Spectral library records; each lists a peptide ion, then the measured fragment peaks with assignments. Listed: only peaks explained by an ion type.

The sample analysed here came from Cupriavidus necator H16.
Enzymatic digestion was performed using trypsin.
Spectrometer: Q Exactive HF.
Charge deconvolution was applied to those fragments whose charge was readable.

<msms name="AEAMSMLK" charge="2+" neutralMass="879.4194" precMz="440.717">
<mass_to_charge>102.055 104.053 129.102 130.087 147.113 173.092 175.091 191.085 201.069 201.087 203.085 219.079 260.197 272.105 290.116 391.236 478.267 609.313 680.348</mass_to_charge>
<height>777 171 171 113 192 1000 46 38 50 476 61 86 162 79 141 47 129 52 240</height>
<ion>"imm. E" "imm. M" "y1-H2O" "y1-NH3" "y1" "a2" "int. AM-CO" "int. MS-CO" "int. MS-H2O" "b2" "int. AM" "int. MS" "y2" "int. AMS-H2O" "int. AMS" "y3" "y4" "y5" "y6"</ion>
</msms>
Estimated confidence: 0.99

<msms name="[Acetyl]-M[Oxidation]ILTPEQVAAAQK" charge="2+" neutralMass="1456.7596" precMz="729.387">
<mass_to_charge>101.072 129.103 147.113 215.140 227.103 239.139 275.143 285.127 303.138 346.208 355.161 388.227 416.223 417.246 454.230 488.282 499.260 517.269 525.269 587.349 596.303 941.505 1042.557 1155.639</mass_to_charge>
<height>129 117 101 117 96 447 779 1000 528 97 277 137 131 148 105 209 106 82 66 76 99 713 363 223</height>
<ion>"imm. Q" "y1-H2O" "y1" "int. LT" "int. PE" "b2-CH4SO" "a2" "b2-H2O" "b2" "y3" "int. PEQ" "a3" "b3" "y4" "int. PEQV" "y5" "b4-H2O" "b4" "int. PEQVA" "y6" "int. PEQVAA" "y9" "y10" "y11"</ion>
</msms>
Estimated confidence: 0.99

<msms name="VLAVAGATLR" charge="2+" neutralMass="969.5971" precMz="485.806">
<mass_to_charge>143.118 157.133 158.092 171.113 175.120 185.128 185.165 200.103 213.160 215.139 242.150 271.177 284.197 372.224 389.246 443.263 517.309 571.320 588.348 687.417 758.453 871.530</mass_to_charge>
<height>266 55 41 107 206 79 1000 30 786 34 30 55 404 33 33 28 274 32 572 264 721 64</height>
<ion>"int. AV-CO" "int. LA-CO" "y1-NH3" "int. AV" "y1" "int. LA" "a2" "int. AGA" "b2" "int. TL" "int. AVA" "y2-NH3" "b3" "y3-NH3" "y3" "y4-NH3" "y5" "y6-NH3" "y6" "y7" "y8" "y9"</ion>
</msms>
Estimated confidence: 0.99

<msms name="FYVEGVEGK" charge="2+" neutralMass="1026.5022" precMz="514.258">
<mass_to_charge>102.055 120.081 129.103 130.086 136.076 147.113 157.097 201.123 204.135 229.119 283.144 286.139 311.139 315.167 333.177 489.266 618.308 717.378 880.438</mass_to_charge>
<height>40 1000 194 38 719 67 37 38 159 50 451 87 119 109 101 87 81 127 29</height>
<ion>"imm. E" "imm. F" "y1-H2O" "y1-NH3" "imm. Y" "y1" "int. GV" "int. VE-CO" "y2" "int. VE" "a2" "int. VEG" "b2" "y3-H2O" "y3" "y5" "y6" "y7" "y8"</ion>
</msms>
Estimated confidence: 0.99

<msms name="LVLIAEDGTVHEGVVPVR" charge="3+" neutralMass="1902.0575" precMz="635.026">
<mass_to_charge>102.055 110.072 157.134 175.119 185.129 185.165 199.181 213.160 227.176 326.243 371.239 470.311 626.397 755.441 892.501 991.577</mass_to_charge>
<height>252 146 62 192 89 1000 439 840 196 226 185 68 228 152 269 75</height>
<ion>"imm. E" "imm. H" "int. IA-CO" "y1" "int. IA" "a2" "int. LI-CO" "b2" "int. LI" "b3" "y3" "y4" "y6" "y7" "y8" "y9"</ion>
</msms>
Estimated confidence: 0.99